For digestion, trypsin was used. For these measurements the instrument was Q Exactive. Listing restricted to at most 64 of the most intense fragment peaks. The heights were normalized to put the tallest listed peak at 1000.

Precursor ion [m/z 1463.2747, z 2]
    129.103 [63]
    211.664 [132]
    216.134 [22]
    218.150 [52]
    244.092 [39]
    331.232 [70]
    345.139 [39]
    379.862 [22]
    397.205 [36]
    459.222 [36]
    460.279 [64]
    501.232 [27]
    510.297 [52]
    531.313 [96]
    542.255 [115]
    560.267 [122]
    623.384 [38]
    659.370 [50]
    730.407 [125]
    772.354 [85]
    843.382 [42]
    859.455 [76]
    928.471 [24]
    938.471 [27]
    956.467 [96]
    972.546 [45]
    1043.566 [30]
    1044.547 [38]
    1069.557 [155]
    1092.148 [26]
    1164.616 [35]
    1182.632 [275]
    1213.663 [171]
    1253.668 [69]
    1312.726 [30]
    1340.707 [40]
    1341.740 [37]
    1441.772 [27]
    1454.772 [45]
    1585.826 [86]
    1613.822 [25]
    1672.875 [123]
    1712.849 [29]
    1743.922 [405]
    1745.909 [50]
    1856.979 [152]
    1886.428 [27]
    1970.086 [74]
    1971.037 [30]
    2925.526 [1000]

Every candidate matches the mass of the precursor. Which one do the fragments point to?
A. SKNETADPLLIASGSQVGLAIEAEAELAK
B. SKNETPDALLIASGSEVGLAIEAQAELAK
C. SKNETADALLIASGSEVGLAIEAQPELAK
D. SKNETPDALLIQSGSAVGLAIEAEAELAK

Choice B, SKNETPDALLIASGSEVGLAIEAQAELAK.

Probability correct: 0.99
Fragment matches: 218.150 [y2]; 331.232 [y3]; 460.279 [y4]; 531.313 [y5]; 659.370 [y6]; 730.407 [y7]; 859.455 [y8]; 972.546 [y9]; 1043.566 [y10]; 1213.663 [y12]; 1312.726 [y13]; 1441.772 [y14]; 1585.826 [y16]; 1672.875 [y17]; 1743.922 [y18]; 1856.979 [y19]; 1970.086 [y20]; 216.134 [b2]; 459.222 [b4]; 560.267 [b5]; 772.354 [b7]; 843.382 [b8]; 956.467 [b9]; 1069.557 [b10]; 1182.632 [b11]; 1253.668 [b12]; 1340.707 [b13]; 1613.822 [b16]; 1712.849 [b17]; 129.103 [y1-18]; 542.255 [b5-18]; 938.471 [b9-18]; 1164.616 [b11-18]; 928.471 [a9]; 1454.772 [parent-17^2]; 2925.526 [parent]; 244.092 [int. NE]; 345.139 [int. NET]; 397.205 [int. PDAL]